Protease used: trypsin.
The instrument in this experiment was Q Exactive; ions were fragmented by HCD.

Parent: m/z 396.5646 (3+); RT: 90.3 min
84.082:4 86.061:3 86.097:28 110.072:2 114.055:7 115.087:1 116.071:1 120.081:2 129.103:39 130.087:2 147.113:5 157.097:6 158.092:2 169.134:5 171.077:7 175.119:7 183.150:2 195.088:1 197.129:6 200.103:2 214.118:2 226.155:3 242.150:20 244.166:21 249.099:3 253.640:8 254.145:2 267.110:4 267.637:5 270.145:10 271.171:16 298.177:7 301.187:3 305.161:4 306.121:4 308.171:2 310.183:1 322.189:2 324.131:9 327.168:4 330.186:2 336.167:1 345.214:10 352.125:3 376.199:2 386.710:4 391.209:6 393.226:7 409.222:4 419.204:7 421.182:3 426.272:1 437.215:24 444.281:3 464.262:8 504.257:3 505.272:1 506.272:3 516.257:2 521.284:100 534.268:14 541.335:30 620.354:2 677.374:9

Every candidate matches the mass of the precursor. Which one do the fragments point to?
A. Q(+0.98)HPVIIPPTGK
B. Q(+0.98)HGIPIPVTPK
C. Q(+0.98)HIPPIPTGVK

Option B.

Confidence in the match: 0.99
Fragment matches: 84.082 -> imm K-NH3, 86.097 -> imm L/I, 110.072 -> imm H, 129.103 -> y1-H2O, 130.087 -> y1-NH3, 147.113 -> y1, 169.134 -> PV-CO internal, 195.088 -> HG internal, 197.129 -> PV internal, 226.155 -> y2-H2O, 244.166 -> y2, 249.099 -> b2-H2O, 267.110 -> b2, 267.637 -> b5 2+, 271.171 -> y5 2+, 298.177 -> PVT internal, 306.121 -> b3-H2O, 308.171 -> HGI internal, 324.131 -> b3, 345.214 -> y3, 409.222 -> a4, 419.204 -> b4-H2O, 426.272 -> y4-H2O, 437.215 -> b4, 444.281 -> y4, 506.272 -> a5, 516.257 -> b5-H2O, 534.268 -> b5, 541.335 -> y5